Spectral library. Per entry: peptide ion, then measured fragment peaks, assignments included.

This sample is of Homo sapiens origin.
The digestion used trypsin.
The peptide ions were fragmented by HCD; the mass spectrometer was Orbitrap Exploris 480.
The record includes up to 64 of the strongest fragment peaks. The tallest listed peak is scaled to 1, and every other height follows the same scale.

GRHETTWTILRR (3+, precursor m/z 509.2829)
120.081 [0.723]
129.102 [1.000]
130.065 [0.140]
130.086 [0.135]
136.076 [0.256]
147.113 [0.215]
157.133 [0.129]
159.092 [0.288] W immonium
166.061 [0.101]
169.133 [0.152]
175.119 [0.436] y1
191.116 [0.069]
197.103 [0.178] b2-17
200.104 [0.107]
201.123 [0.069]
225.098 [0.233]
228.455 [0.166]
228.487 [0.130]
233.129 [0.092]
244.165 [0.066]
266.161 [0.102]
271.139 [0.078]
329.142 [0.160]
388.678 [0.100]
402.676 [0.116]
438.213 [0.144]
438.574 [0.083]
444.301 [0.076] y3
452.217 [0.098]
470.267 [0.113]
473.284 [0.093] y7^2
480.225 [0.110] b4
494.607 [0.149]
497.602 [0.076]
500.250 [0.080]
503.284 [0.092] precursor-18^3
503.607 [0.207] precursor-17^3
512.577 [0.095]
512.904 [0.073]
513.247 [0.086]
580.341 [0.067]
588.317 [0.121]
598.327 [0.143]
610.959 [0.139]
635.314 [0.077]
641.398 [0.141] y5-17
656.859 [0.133] y10^2
669.363 [0.154]
676.369 [0.068] b11^2
682.334 [0.067] b6
683.342 [0.110]
685.872 [0.097]
690.323 [0.075]
699.834 [0.129]
700.331 [0.134]
768.343 [0.082]
768.862 [0.158]
804.352 [0.147]
824.898 [0.076]
860.430 [0.091]
860.921 [0.070]
864.460 [0.077]
932.463 [0.075]
1172.144 [0.070]
Probability: 99%

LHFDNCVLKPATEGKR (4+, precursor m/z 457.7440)
120.081 [0.178] F immonium
127.087 [0.034]
129.102 [0.377]
130.087 [0.036]
136.076 [0.083]
141.103 [0.032]
147.113 [0.051]
166.061 [0.047]
169.097 [0.031]
173.129 [0.028]
175.119 [0.164] y1
180.621 [0.025] y3^2
186.124 [0.036]
195.089 [0.019]
200.140 [0.029]
215.103 [0.030]
223.156 [0.028] a2
228.464 [0.109]
234.124 [0.026]
235.117 [0.019]
246.156 [0.036]
251.150 [0.079] b2
272.173 [0.055]
286.704 [0.102]
287.177 [0.117]
303.215 [0.021] y2
342.220 [0.030]
342.714 [0.055]
351.225 [0.375]
360.237 [0.036] y3
370.708 [0.026] y7-18^2
379.711 [0.100] y7^2
380.710 [0.036]
385.223 [0.039]
385.718 [0.021]
394.225 [1.000]
400.225 [0.066]
408.740 [0.031]
429.287 [0.026]
439.266 [0.020]
443.760 [0.033] y8^2
449.267 [0.093]
449.759 [0.283]
462.238 [0.020]
486.245 [0.042]
489.278 [0.032] y4
571.761 [0.018]
573.786 [0.022]
590.312 [0.043]
599.326 [0.027]
600.386 [0.029]
608.339 [0.029]
617.216 [0.023]
627.292 [0.019] b5
630.327 [0.044]
635.337 [0.020]
650.345 [0.018]
661.365 [0.024] y6
671.347 [0.019]
684.419 [0.020]
730.296 [0.022] b6
742.374 [0.019]
758.418 [0.180] y7
799.449 [0.036]
Probability: 99%